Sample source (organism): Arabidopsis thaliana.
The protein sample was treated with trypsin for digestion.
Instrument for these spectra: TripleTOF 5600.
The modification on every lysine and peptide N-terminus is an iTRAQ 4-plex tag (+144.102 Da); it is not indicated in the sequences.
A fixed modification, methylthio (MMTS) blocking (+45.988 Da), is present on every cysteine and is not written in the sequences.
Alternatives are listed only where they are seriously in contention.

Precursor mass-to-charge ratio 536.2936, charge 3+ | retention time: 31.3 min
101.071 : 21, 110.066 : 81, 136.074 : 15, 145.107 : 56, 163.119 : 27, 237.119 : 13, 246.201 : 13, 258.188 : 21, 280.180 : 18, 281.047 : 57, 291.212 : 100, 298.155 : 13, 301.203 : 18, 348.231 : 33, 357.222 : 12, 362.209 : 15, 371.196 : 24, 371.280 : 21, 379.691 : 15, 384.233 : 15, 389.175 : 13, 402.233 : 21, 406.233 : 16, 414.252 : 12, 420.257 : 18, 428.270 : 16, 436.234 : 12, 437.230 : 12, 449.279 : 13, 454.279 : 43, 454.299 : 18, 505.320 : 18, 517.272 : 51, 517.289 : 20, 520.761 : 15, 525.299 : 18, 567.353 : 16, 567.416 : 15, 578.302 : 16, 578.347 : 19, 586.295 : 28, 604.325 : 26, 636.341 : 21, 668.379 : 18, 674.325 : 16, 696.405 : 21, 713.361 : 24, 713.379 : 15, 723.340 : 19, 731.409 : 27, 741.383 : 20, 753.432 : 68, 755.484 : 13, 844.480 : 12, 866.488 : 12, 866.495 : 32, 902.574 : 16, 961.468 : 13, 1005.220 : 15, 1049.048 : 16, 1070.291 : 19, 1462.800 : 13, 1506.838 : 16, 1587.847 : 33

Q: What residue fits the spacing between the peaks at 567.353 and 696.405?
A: The interval measures 129.052 and matches glutamate (E), residue mass 129.043.

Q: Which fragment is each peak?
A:
m/z 291.212: y(1) +K
m/z 454.279: y(2) +Y
m/z 567.353: y(3) +I
m/z 696.405: y(4) +E
m/z 753.432: y(5) +G
m/z 866.495: y(6) +I
m/z 517.272: b(4)
m/z 520.761: b(9)++
m/z 384.233: b(3)-H2O
m/z 586.295: b(5)-H2O
m/z 723.340: b(6)-H2O
m/z 136.074: immonium Y
m/z 145.107: cleaved tag

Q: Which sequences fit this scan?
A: IGSDSHIGEIYK
Confidence in the match: confident, 99%
Alternative assignments: n/a

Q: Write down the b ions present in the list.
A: b4 and b9.